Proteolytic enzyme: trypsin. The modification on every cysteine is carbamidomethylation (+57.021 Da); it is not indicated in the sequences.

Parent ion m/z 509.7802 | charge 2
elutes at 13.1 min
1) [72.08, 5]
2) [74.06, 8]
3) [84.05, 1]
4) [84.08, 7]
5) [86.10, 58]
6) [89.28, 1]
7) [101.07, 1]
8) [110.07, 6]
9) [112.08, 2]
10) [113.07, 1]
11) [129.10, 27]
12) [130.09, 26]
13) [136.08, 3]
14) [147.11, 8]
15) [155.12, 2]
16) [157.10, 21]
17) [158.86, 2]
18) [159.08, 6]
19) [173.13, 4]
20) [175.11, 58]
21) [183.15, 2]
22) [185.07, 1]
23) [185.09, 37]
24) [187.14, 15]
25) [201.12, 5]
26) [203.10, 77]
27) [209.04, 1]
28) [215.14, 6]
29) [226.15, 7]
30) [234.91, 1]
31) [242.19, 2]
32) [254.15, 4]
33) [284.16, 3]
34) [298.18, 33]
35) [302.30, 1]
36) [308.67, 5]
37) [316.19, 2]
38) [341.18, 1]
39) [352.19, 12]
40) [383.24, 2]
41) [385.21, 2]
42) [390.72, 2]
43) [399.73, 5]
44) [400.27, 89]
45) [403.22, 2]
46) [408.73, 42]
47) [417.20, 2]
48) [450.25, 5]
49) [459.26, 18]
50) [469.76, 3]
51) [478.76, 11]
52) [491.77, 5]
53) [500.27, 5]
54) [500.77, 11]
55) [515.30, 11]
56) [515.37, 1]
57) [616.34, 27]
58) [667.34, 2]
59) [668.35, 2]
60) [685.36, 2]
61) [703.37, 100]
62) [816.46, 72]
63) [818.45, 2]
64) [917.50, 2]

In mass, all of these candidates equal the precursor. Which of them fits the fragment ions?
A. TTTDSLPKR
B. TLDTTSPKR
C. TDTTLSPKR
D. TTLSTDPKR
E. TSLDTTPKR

D, namely TTLSTDPKR. Tally of matched b and y ions: 6 for A, 4 for B, 3 for C, 13 for D and 4 for E.

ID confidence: very strong
Peaks accounted for:
74.06: a1
84.08: imm. K-NH3
86.10: imm. L/I
173.13: int(LS-CO)
175.11: a2
185.09: b2-H2O
187.14: int(TL-CO)
201.12: int(LS)
203.10: b2
215.14: int(TL)
226.15: int(PK)
298.18: b3-H2O
308.67: y5²⁺
316.19: b3
352.19: y6²⁺
383.24: y3-NH3
385.21: b4-H2O
399.73: y7-H2O²⁺
400.27: y3
403.22: b4
408.73: y7²⁺
417.20: int(LSTD)
450.25: y8-H2O²⁺
459.26: y8²⁺
500.77: prec-H2O²⁺
515.30: y4
616.34: y5
685.36: y6-H2O
703.37: y6
816.46: y7
917.50: y8